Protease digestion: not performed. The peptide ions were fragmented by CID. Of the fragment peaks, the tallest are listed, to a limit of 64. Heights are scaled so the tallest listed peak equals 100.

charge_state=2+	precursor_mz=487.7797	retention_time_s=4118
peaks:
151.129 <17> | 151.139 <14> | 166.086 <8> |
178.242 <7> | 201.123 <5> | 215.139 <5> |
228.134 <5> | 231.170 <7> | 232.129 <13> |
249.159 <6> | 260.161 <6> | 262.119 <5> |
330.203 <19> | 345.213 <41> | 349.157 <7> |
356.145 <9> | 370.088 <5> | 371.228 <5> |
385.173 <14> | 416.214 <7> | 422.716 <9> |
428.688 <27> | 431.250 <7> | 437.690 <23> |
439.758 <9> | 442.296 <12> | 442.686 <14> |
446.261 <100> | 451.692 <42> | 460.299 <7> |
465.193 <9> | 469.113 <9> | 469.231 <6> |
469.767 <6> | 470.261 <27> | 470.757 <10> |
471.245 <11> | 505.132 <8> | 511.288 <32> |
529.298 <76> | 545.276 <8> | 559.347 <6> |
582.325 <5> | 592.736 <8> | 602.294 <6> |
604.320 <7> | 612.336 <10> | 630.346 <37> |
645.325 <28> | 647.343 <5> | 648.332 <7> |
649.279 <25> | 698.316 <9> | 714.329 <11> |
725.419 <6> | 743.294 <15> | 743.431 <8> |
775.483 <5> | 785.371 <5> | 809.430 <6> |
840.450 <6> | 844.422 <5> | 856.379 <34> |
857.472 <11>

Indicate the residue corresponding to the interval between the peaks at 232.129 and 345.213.
The spacing comes out at 113.084. That corresponds to leucine or isoleucine (L/I), residue mass 113.084.

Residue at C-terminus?
That is valine (V).

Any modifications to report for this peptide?
No, none.

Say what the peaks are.
232.129 -> y2 +NV; 345.213 -> y3 +L; 446.261 -> y4 +T; 559.347 -> y5 +L; 201.123 -> b2 +SL; 416.214 -> b4 +NT; 529.298 -> b5 +L; 630.346 -> b6 +T; 743.431 -> b7 +L; 857.472 -> b8 +N; 511.288 -> b5-H2O; 612.336 -> b6-H2O; 725.419 -> b7-H2O; 840.450 -> b8-NH3

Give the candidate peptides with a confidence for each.
1) SLNTLTLNV (high, 99%)

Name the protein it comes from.
Flotillin-1 (FLOT1, O75955), residues 42 to 50.

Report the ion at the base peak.
m/z 446.261 is identified as y4, representing the last 4 residues (TLNV), charge 1+.